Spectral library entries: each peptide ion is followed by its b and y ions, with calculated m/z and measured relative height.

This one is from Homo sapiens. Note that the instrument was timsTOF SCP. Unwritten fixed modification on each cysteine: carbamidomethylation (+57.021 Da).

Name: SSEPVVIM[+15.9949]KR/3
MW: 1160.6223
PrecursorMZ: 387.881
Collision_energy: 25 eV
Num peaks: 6
331.705 100 y5²⁺
429.765 91 y7²⁺
450.249 44 y3
563.333 49 y4
662.402 67 y5
761.470 76 y6

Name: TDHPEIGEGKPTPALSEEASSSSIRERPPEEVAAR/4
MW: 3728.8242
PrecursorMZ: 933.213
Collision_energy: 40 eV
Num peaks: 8
354.141 100 b3
674.347 86 y6
693.320 83 b6
868.452 88 y8
936.406 39 b9
1064.501 74 b10
1186.096 8 y22²⁺
1234.622 40 y23²⁺

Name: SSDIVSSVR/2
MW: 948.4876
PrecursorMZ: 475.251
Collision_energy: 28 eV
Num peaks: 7
290.098 50 b3
403.182 26 b4
448.251 40 y4
547.320 100 y5
660.404 36 y6
775.431 50 y7
862.463 14 y8

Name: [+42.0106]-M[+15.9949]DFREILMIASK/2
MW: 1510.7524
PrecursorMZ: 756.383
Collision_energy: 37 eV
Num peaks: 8
234.145 77 y2
418.266 100 y4
452.149 84 b3
737.292 69 b5
850.376 56 b6
963.460 47 b7
1094.501 38 b8
1207.585 89 b9

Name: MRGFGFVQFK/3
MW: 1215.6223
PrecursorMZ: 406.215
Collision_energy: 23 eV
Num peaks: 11
294.181 80 y2
348.668 100 b6²⁺
422.240 86 y3
492.239 61 b4
521.308 81 y4
543.298 71 y9²⁺
549.260 34 b5
668.377 71 y5
696.329 71 b6
725.398 48 y6
795.397 7 b7

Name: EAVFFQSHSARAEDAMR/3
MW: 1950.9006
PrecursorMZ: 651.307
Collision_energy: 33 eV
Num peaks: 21
300.155 68 b3
377.197 25 y3
424.706 74 y7²⁺
447.224 66 b4
460.224 87 y8²⁺
473.725 100 b8²⁺
503.740 41 y9²⁺
572.270 64 y10²⁺
594.292 60 b5
615.786 42 y11²⁺
621.266 63 y5
679.815 59 y12²⁺
692.303 36 y6
722.351 33 b6
753.349 87 y13²⁺
788.363 55 b14²⁺
826.884 58 y14²⁺
848.404 24 y7
876.418 45 y15²⁺
946.442 39 b8
1230.564 5 y11

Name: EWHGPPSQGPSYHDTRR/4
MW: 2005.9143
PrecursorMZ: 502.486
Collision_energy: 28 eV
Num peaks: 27
304.135 25 b5²⁺
342.680 28 y5²⁺
396.177 25 b7²⁺
424.212 22 y6²⁺
432.268 56 y3
453.188 17 b3
460.206 25 b8²⁺
467.728 32 y7²⁺
488.717 22 b9²⁺
510.210 42 b4
516.255 61 y8²⁺
544.765 100 y9²⁺
547.295 29 y4
607.262 43 b5
608.794 25 y10²⁺
652.311 43 y11²⁺
662.291 12 b12²⁺
684.354 16 y5
700.837 16 y12²⁺
704.315 24 b6
777.874 43 y14²⁺
788.334 17 b14²⁺
791.347 25 b7
919.406 8 b8
934.449 2 y7
976.427 23 b9
1031.502 23 y8

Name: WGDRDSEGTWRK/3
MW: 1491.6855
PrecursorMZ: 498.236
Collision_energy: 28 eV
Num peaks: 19
245.150 17 y3²⁺
315.635 17 b5²⁺
324.185 15 y5²⁺
423.672 25 b7²⁺
432.222 18 y7²⁺
489.293 35 y3
567.786 23 y9²⁺
590.341 11 y4
625.300 14 y10²⁺
630.263 6 b5
647.362 16 y5
653.810 100 y11²⁺
673.797 5 b11²⁺
776.405 13 y6
846.338 11 b7
863.437 5 y7
903.359 14 b8
978.464 10 y8
1004.407 8 b9

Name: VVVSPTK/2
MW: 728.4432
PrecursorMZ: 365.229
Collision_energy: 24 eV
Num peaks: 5
248.160 53 y2
345.213 92 y3
432.245 73 y4
531.314 67 y5
630.382 100 y6

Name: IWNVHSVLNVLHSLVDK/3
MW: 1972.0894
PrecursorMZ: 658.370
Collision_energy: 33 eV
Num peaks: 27
262.140 53 y2
300.171 41 b2
325.674 100 b5²⁺
361.208 31 y3
414.214 65 b3
418.724 62 b7²⁺
474.292 55 y4
475.266 69 b8²⁺
512.793 53 y9²⁺
513.282 68 b4
532.288 56 b9²⁺
561.324 45 y5
581.822 78 b10²⁺
618.869 55 y11²⁺
650.341 54 b5
662.385 47 y12²⁺
698.383 40 y6
706.893 57 b12²⁺
730.915 56 y13²⁺
780.449 51 y14²⁺
811.467 28 y7
836.441 23 b7
837.470 55 y15²⁺
910.536 56 y8
930.510 32 y16²⁺
949.525 40 b8
1162.637 42 b10